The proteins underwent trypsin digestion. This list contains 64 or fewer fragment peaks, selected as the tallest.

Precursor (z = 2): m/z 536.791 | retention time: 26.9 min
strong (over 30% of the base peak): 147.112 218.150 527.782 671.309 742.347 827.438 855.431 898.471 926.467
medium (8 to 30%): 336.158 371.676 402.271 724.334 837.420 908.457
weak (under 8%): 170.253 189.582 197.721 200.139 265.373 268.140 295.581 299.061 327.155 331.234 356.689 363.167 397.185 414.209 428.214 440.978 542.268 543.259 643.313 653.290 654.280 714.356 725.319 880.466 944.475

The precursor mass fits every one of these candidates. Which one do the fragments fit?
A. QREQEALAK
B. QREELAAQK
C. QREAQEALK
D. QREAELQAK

A. Matched b and y ions stand at 13 for A, 4 for B, 6 for C and 6 for D.

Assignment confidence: very strong, 99%
Ions assigned: b6 742.347, b7 855.431, b8 926.467, y2 218.150, precursor-H2O^2 527.782, y1 147.112, a7 827.438, a8 898.471, b5 671.309, b6^2 371.676, b5^2 336.158, b7-H2O 837.420, y4 402.271, b8-H2O 908.457, b6-H2O 724.334, b4 542.268, a6 714.356, a5 643.313, b6-NH3^2 363.167, b6-NH3 725.319, y3 331.234, y2-H2O 200.139, b3 414.209, b7^2 428.214, b2-NH3 268.140, b5-H2O^2 327.155, b3-NH3 397.185, b5-NH3 654.280